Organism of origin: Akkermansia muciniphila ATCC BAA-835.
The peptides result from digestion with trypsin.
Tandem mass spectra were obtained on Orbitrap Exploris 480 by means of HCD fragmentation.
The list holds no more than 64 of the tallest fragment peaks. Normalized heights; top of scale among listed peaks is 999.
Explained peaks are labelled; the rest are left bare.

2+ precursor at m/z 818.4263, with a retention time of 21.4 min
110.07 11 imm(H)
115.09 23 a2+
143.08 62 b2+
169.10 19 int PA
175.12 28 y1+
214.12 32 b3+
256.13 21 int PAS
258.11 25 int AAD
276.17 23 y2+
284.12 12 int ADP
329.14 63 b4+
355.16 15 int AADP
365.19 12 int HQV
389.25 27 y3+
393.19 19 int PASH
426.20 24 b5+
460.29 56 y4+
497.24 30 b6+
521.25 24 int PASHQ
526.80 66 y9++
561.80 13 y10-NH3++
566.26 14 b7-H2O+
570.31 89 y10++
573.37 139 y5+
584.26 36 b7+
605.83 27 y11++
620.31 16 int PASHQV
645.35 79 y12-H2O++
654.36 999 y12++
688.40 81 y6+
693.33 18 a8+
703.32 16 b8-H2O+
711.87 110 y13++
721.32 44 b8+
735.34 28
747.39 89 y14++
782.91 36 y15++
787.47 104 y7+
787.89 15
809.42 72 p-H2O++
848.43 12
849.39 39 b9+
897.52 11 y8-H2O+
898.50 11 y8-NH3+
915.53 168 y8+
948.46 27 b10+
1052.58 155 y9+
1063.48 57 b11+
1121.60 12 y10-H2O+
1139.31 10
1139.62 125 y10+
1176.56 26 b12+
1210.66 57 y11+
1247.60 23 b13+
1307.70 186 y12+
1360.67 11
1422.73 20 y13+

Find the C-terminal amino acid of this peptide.
That is arginine (R).

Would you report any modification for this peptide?
Nope.

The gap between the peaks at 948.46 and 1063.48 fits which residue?
Subtraction gives 115.02, which matches the residue mass of aspartate (D) (115.03).

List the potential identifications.
* AAADPASHQVDIALTR	secure, 99%